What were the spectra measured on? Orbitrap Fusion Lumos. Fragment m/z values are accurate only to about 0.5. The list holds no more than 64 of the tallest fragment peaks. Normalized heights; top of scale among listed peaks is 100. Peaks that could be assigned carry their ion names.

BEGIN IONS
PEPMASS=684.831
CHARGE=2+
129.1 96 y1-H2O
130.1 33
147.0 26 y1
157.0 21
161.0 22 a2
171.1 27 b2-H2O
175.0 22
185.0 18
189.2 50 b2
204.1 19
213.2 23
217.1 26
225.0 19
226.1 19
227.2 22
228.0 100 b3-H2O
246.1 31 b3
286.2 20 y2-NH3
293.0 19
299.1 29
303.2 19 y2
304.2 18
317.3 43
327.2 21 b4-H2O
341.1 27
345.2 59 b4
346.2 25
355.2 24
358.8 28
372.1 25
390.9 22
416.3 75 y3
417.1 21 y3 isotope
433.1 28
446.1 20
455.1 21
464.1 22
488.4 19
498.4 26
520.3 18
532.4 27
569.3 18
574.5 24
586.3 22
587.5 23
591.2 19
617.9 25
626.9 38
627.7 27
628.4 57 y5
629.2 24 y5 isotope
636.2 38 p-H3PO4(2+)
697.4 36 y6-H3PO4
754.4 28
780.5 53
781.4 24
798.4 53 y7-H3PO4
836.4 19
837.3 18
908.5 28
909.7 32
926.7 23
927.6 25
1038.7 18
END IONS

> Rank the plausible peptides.
STGVQTS[Phospho]PDLRK
Match probability: 98%
Next best: n/a

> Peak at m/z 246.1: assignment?
The peak at m/z 246.1 belongs to b3, i.e. the first 3 residues (STG), charge 1+.

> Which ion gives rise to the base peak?
m/z 228.0 is labelled b3-H2O, which refers to the first 3 residues (STG), charge 1+ after loss of water.

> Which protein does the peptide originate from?
Inhibitory synaptic factor 2A (Insyn2a, Q3USH1), residues 102 to 113.